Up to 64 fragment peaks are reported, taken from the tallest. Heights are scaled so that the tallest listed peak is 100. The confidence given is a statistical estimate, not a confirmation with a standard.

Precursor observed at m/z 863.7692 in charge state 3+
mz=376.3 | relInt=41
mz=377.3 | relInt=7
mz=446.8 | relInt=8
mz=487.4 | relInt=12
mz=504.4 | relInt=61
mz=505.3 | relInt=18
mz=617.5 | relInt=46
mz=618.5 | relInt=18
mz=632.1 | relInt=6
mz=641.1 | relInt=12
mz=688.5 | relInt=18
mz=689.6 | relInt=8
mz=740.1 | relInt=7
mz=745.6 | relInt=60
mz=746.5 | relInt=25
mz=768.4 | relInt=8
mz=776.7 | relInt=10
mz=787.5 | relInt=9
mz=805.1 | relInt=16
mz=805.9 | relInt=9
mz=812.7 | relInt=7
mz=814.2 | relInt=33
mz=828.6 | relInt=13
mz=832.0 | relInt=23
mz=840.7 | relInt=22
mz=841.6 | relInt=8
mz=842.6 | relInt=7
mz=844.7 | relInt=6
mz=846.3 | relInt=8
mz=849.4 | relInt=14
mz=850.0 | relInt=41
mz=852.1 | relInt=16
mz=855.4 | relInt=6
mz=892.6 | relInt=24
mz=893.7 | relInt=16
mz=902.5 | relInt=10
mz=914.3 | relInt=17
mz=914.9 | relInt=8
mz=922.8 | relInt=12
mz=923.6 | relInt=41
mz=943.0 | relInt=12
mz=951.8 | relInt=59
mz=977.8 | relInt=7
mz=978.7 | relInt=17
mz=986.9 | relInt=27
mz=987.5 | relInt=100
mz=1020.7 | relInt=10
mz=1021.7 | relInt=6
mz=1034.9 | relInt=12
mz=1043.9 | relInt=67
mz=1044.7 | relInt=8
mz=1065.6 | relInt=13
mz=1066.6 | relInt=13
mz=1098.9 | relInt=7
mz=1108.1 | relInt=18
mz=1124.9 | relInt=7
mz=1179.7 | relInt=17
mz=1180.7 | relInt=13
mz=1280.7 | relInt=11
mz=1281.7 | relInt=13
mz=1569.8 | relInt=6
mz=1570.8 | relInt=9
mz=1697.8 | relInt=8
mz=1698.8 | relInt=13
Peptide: (+229.16)-LLDSEDYNTC(+57.02)EGAFGALQK(+229.16)
P(correct): 0.99
PTMs: a TMT 6/10/11-plex tag on the N-terminus, carbamidomethylation on C10 and a TMT 6/10/11-plex tag on K19; Precursor error: +0.9 ppm; Explained intensity: 62%; Cleavages seen: 13 of 18; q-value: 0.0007; Species: Homo sapiens; Peptide ends: one end was not made by the enzyme; Stretches of unproven order: L1-E5, C10-E11
What each peak is: b17++ at 1043.9, y2 at 504.4, y5 at 745.6, b15++ at 951.8, y3 at 617.5, y1 at 376.3, b12++ at 814.2, b16++ at 986.9, y5 isotope at 746.5, y6 at 892.6, b13-H2O++ at 840.7, y2 isotope at 505.3, y4 at 688.5, y3 isotope at 618.5, b8 at 1179.7, y6 isotope at 893.7, b12-H2O++ at 805.1, b13++ at 849.4, b8 isotope at 1180.7, b7 at 1065.6, b14++ at 922.8, b9++ at 641.1, y2-NH3 at 487.4, b9 at 1280.7, b6 at 902.5, b11-H2O++ at 776.7, y8 at 1020.7, b5 at 787.5, b13 at 1697.8, y4 isotope at 689.6, y6++ at 446.8, y1 isotope at 377.3, y13++ at 844.7, y8 isotope at 1021.7, b9-H2O++ at 632.1, b11 at 1569.8

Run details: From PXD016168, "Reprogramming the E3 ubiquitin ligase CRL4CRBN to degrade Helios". The sample originates from Homo sapiens. Sample details: run type: fraction series; strain: Jurkat; material: cells; health: T-cell acute lymphoblastic leukemia cell line; time: 4 hours; tmt channels: vehicle (DMSO) x3, ALV1 1 µM, ALV2 1 µM; fraction: 16. Proteolysis was carried out with trypsin. Instrument: Orbitrap Fusion Lumos; fragmentation: CID. Low-resolution MS/MS; allow 0.5 m/z on fragment masses.